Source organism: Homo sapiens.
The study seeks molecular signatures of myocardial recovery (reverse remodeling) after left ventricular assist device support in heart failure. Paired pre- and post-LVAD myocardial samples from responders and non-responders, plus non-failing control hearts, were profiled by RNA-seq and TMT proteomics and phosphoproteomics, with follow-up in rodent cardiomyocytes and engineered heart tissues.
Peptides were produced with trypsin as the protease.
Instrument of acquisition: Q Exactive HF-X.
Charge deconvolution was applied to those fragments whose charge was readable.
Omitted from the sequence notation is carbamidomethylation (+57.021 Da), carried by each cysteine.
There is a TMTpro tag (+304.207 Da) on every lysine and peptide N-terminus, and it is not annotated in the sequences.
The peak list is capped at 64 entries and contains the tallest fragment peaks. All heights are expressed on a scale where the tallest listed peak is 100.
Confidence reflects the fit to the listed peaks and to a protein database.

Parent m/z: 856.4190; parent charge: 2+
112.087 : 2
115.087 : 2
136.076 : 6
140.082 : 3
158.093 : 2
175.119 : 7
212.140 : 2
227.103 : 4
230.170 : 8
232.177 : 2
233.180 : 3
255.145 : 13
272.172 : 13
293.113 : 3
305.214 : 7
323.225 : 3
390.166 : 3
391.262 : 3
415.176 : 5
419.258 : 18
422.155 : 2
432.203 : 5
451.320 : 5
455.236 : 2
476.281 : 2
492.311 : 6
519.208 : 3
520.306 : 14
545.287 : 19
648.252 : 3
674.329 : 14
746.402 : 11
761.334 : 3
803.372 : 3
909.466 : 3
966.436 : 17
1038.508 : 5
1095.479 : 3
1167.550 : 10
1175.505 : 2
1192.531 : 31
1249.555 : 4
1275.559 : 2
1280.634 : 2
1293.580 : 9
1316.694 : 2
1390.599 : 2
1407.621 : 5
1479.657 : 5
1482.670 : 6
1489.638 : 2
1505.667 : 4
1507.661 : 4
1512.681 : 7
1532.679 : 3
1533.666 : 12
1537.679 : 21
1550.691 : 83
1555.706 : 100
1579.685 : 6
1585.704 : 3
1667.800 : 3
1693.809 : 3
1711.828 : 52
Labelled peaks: 175.119 -> y1, 272.172 -> y2, 432.203 -> y3, 545.287 -> y4, 674.329 -> y5, 803.372 -> y6, 966.436 -> y7, 1095.479 -> y8, 1192.531 -> y9, 1293.580 -> y10, 419.258 -> b1, 520.306 -> b2, 746.402 -> b4, 909.466 -> b5, 1038.508 -> b6, 1167.550 -> b7, 1280.634 -> b8, 158.093 -> y1-NH3, 255.145 -> y2-NH3, 415.176 -> y3-NH3, 1175.505 -> y9-NH3, 1275.559 -> y10-H2O, 391.262 -> a1, 492.311 -> a2, 1711.828 -> prec, 390.166 -> int(PEY), 422.155 -> int(EYE), 519.208 -> int(PEYE), 648.252 -> int(PEYEE), 761.334 -> int(PEYEEL), 112.087 -> Imm-R-NH3, 136.076 -> Imm-Y, 305.214 -> intact tag
Likeliest peptide: NTPEYEELCPR, probability 99%
PTMs: only the fixed ones
Elemental formula: C67[13C]7H115N17[15N]2O25S
Monoisotopic mass: 1710.8208 Da
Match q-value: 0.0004
Precursor neutral mass: 1710.823 Da